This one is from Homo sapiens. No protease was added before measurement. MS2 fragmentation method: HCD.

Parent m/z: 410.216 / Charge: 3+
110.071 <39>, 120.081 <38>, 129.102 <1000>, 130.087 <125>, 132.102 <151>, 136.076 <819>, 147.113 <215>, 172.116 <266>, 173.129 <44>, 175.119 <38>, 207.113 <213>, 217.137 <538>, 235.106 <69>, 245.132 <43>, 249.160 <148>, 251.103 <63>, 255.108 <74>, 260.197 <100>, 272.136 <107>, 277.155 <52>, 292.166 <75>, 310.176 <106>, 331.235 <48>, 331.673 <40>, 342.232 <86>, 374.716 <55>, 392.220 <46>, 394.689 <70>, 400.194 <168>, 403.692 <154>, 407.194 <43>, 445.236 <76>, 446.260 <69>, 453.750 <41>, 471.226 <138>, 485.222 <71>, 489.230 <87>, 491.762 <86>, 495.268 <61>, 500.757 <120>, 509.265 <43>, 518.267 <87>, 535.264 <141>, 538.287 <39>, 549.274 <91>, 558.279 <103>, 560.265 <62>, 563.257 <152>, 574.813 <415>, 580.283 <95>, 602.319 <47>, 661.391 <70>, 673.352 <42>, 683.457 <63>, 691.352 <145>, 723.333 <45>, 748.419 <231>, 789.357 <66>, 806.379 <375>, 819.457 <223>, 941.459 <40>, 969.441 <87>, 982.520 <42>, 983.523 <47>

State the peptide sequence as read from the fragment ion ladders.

Precursor: m/z 410.216; charge: 3+; neutral mass: 1227.626 Da.

From a start of water plus a proton (19.018), the y ions read from the C-terminal end:
y1 132.102: +113.084 = L/I
y2 260.197: +128.095 = K
y4 538.287: +278.090 = a gap that may be D + Y, or F + M, or M + M(+15.99) (this step gives no order)
Taking the last y ion from MH+ leaves 690.35 = an open gap

Starting from a proton (1.007), the b series reads from the N-terminus:
b2 272.136: +271.129 = a gap that may be D + R (this step gives no order)
b3 400.194: +128.058 = Q
b4 563.257: +163.063 = Y
b5 691.352: +128.095 = K
b6 806.379: +115.027 = D
b7 969.441: +163.062 = Y
MH+ less water exceeds the last b ion by 241.18, corresponding to a gap that may be K + L/I (this step gives no order)

Combined: <gap 271.129>QYKDYKL. These steps give only the mass of each gap. L is written for L/I.

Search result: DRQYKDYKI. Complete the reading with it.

Gap 271.129 -> DR (271.128)
Whole peptide: calculated 1227.625 Da, measured 1227.626.

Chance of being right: 0.99
Assignments: 132.102 [y1] | 136.076 [imm(Y)] | 255.108 [b2-NH3] | 260.197 [y2] | 272.136 [b2] | 277.155 [y6^3] | 394.689 [b6-H2O^2] | 400.194 [b3] | 403.692 [b6^2] | 407.194 [internal YKD] | 485.222 [b7^2] | 535.264 [a4] | 538.287 [y4] | 549.274 [b8^2] | 563.257 [b4] | 691.352 [b5] | 789.357 [b6-NH3] | 806.379 [b6] | 969.441 [b7]
Looks chimeric with: MIYASSKDAIK (3+, m/z 409.55): 147.113 [y1] | 245.132 [b2] | 331.235 [y3] | 446.260 [y4] | 661.391 [y6] | 748.419 [y7] | 819.457 [y8] | 982.520 [y9]